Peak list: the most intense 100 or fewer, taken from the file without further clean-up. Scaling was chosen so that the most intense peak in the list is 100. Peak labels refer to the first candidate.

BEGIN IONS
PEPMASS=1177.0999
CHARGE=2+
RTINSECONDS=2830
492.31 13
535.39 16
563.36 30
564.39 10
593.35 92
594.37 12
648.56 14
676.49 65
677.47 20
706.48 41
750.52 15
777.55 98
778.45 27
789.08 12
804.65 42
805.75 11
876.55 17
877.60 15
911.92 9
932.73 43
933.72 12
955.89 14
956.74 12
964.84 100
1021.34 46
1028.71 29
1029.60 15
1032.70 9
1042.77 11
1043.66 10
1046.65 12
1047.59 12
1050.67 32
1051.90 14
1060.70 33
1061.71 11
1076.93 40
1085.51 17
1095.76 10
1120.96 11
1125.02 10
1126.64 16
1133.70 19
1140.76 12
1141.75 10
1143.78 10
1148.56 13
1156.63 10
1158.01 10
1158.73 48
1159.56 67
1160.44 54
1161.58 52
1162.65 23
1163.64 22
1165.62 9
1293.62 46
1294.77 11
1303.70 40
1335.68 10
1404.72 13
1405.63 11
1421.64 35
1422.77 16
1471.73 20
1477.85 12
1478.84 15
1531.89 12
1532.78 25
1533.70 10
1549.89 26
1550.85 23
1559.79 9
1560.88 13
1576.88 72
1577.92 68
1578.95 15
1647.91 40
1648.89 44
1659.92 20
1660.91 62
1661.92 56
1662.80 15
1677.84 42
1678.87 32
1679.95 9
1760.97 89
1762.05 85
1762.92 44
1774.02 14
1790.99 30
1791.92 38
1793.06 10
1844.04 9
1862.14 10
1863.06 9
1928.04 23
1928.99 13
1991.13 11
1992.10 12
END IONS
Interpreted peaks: 492.31 (y4), 593.35 (y5 +T), 706.48 (y6 +I), 777.55 (y7 +A), 876.55 (y8 +V), 1050.67 (y9 +C[+71.0371]), 1293.62 (y11 +DQ), 1421.64 (y12 +Q), 1549.89 (y13 +Q), 1677.84 (y14 +Q), 1790.99 (y15 +I), 1928.04 (y16 +H), 964.84 (y16²⁺), 1021.34 (y17²⁺ +I), 563.36 (b5), 676.49 (b6 +I), 804.65 (b7 +Q), 932.73 (b8 +Q), 1060.70 (b9 +Q), 1303.70 (b11 +DQ), 1477.85 (b12 +C[+71.0371]), 1576.88 (b13 +V), 789.08 (b13²⁺), 1647.91 (b14 +A), 1760.97 (b15 +I), 1862.14 (b16 +T), 1991.13 (b17 +E), 1404.72 (y12-NH3), 1532.78 (y13-NH3), 1559.79 (b13-NH3), 1844.04 (b16-H2O), 535.39 (a5), 648.56 (a6), 1032.70 (a9), 564.39 (b5 iso1), 594.37 (y5 iso1), 677.47 (b6 iso1), 778.45 (y7 iso1), 805.75 (b7 iso1), 933.72 (b8 iso1), 1061.71 (b9 iso1), 1294.77 (y11 iso1), 1405.63 (y12-NH3 iso1), 1422.77 (y12 iso1), 1533.70 (y13-NH3 iso1), 1550.85 (y13 iso1), 1577.92 (b13 iso1), 1648.89 (b14 iso1), 1678.87 (y14 iso1), 1762.05 (b15 iso1), 1791.92 (y15 iso1), 1863.06 (b16 iso1), 1928.99 (y16 iso1), 1992.10 (b17 iso1)
Peptide matches:
1. LAQIHIQQQDQC[+71.0371]VAITEESK (90%)
Elemental formula: C99H165N29O35S; Intensity explained: 64%; Backbone bonds with an ion: 14 of 19; Taxon: Mus musculus; Neutral mass: 2352.185 Da; Stretches of unproven order: L1-Q3, D10-Q11, E18-K20

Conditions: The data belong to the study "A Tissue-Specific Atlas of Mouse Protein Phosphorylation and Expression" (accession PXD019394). The specimen is from Mus musculus. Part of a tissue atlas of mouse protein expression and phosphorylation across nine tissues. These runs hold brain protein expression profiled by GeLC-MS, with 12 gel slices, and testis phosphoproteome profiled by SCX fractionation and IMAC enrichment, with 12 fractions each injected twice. Experimental condition: run type: fraction series; material: brain; extract: whole proteome, in-gel tryptic digest; fraction: 11. Protease used: trypsin. Measured on LTQ Orbitrap (CID). The fragment scans are low resolution (about ±0.5 m/z).